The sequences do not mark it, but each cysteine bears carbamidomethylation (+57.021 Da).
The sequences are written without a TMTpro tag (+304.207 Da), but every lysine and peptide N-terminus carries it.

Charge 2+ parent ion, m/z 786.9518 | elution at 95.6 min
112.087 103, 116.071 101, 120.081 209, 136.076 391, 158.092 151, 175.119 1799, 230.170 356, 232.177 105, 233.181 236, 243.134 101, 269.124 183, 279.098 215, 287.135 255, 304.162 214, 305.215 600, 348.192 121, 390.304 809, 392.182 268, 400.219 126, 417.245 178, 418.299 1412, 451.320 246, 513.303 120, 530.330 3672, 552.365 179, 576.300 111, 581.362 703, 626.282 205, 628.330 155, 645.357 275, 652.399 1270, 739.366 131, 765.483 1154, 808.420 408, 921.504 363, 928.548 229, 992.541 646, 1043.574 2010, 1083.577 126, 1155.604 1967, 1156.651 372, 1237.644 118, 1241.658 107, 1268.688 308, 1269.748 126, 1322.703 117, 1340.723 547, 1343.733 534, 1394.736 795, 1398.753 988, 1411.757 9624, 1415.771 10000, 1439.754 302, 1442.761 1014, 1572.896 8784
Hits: {"IYAIYDLIER": "99%"}
Mods: only the fixed ones; Formula: C68[13C]7H118N14[15N]2O20; Monoisotopic mass: 1571.8884 Da; Precursor mass error: +0.4 ppm; Intensity explained: 52%; Bonds covered: 9 of 9; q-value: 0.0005; Taxon: Rattus norvegicus; Observed mass: 1571.889 Da; Residues the ladder does not order: none
Matched peaks:
175.119 → y1
304.162 → y2
417.245 → y3
530.330 → y4
645.357 → y5
808.420 → y6
921.504 → y7
992.541 → y8
1155.604 → y9
418.299 → b1
581.362 → b2
652.399 → b3
765.483 → b4
928.548 → b5
1043.574 → b6
1156.651 → b7
1269.748 → b8
158.092 → y1-NH3
287.135 → y2-NH3
400.219 → y3-NH3
513.303 → y4-NH3
628.330 → y5-NH3
390.304 → a1
1572.896 → prec
348.192 → int(YAI)
392.182 → int(IYD)
112.087 → imm. R-NH3
136.076 → imm. Y
305.215 → intact tag

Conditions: The sample was taken from Rattus norvegicus. Sample details: material: hippocampus; time: aged (70 weeks old at start); tmt mix: ethanol gavage and water gavage rats; fraction: 10. The peptides come from proteins digested with trypsin. The measurements were made on Q Exactive HF.